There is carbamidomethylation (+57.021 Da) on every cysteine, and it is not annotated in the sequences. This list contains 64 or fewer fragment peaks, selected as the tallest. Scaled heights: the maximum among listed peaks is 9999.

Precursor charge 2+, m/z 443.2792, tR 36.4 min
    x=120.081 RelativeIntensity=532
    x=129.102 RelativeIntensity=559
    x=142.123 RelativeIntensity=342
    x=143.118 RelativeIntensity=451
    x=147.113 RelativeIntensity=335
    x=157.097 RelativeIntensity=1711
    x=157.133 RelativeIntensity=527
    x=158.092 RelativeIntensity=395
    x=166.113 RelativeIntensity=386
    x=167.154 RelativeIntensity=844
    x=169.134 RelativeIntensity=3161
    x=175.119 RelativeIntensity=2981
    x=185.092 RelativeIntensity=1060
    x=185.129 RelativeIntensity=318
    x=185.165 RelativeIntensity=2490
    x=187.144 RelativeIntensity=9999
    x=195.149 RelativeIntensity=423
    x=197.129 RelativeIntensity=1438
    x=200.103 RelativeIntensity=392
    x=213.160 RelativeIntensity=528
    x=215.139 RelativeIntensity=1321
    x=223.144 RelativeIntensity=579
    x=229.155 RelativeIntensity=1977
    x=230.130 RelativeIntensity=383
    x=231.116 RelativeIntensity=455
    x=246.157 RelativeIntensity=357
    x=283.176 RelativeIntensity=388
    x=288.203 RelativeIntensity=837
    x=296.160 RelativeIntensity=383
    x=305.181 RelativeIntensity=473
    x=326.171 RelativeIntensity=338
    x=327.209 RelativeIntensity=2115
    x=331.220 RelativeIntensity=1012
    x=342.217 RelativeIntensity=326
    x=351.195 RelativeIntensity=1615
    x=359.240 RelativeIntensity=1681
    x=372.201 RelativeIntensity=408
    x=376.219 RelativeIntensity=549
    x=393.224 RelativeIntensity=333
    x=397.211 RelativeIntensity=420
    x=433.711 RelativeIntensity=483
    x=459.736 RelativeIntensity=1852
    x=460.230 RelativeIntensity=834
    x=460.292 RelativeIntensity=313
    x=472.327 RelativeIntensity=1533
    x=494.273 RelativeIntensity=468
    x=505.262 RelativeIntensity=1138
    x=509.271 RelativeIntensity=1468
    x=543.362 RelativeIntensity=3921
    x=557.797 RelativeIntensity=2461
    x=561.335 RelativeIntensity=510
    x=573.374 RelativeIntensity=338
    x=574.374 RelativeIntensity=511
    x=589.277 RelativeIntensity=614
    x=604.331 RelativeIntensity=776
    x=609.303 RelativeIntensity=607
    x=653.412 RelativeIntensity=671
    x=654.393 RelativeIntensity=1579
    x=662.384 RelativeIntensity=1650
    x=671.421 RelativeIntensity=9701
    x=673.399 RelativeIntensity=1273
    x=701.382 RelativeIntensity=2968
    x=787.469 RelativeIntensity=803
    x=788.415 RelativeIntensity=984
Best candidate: TIQAIAIR
Confidence in the match: 99%
Other contenders: nothing close
Modified residues: none
Theoretical neutral mass: 884.5444 Da
Precursor error: -0.6 ppm
Share of listed intensity explained: 46%
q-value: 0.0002
Protein: Corrinoid/iron-sulfur protein large subunit (acsC, Q07340)
Specificity: one end was not made by the enzyme
Stretches of unproven order: T1-I2
Peak identities: 175.119 -> y1, 288.203 -> y2, 359.240 -> y3, 472.327 -> y4, 543.362 -> y5, 671.421 -> y6, 215.139 -> b2, 158.092 -> y1-NH3, 342.217 -> y3-NH3, 654.393 -> y6-NH3, 197.129 -> b2-H2O, 326.171 -> b3-NH3, 397.211 -> b4-NH3, 187.144 -> a2, 157.133 -> int AI-CO, 185.129 -> int AI, 200.103 -> int QA

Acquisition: Organism of origin: Moorella thermoacetica ATCC 39073. The sample: strain: ATCC 39073. Enzyme: trypsin. Spectra were recorded on Orbitrap Fusion Lumos using HCD fragmentation.